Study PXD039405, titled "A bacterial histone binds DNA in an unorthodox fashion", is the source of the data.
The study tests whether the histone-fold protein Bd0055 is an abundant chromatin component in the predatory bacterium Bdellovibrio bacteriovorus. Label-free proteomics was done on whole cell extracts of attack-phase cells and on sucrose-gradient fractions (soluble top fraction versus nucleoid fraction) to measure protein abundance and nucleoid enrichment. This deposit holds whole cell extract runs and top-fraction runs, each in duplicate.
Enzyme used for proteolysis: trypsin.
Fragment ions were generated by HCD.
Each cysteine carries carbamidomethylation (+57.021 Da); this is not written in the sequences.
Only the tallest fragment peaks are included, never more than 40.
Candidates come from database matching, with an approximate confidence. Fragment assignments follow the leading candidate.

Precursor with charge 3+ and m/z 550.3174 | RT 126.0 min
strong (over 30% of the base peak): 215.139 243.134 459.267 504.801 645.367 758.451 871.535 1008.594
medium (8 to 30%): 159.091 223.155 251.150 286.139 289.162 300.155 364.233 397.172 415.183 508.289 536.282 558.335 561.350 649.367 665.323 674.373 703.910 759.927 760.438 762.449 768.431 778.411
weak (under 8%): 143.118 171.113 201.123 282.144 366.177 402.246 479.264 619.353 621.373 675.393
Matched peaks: 143.12 GL-CO internal, 171.11 GL internal, 201.12 LS internal, 215.14 a2, 223.16 IH-CO internal, 243.13 b2, 251.15 IH internal, 282.14 b3-H2O, 286.14 GLD internal, 289.16 y3, 300.16 b3, 364.23 IHL internal, 366.18 DIH internal, 402.25 y4, 415.18 EGLD internal, 459.27 y5, 479.26 LDIH internal, 504.80 y10 2+, 558.34 y6, 645.37 y7, 675.39 y13 2+, 703.91 y14 2+, 758.45 y8, 768.43 y15 2+, 778.41 b7, 871.54 y9, 1008.59 y10
Best match: IEGLDIHLLSVGLGGR, 98%
Chemical formula: C73H125N21O22 | Theoretical neutral mass: 1647.9308 Da | Precursor error: -0.3 ppm | Source protein: PorV/PorQ family protein (B9G79_03675, A0A1Z3N5H8) | Location: 69-84 | Taxon: Bdellovibrio bacteriovorus | Precursor neutral mass: 1647.930 Da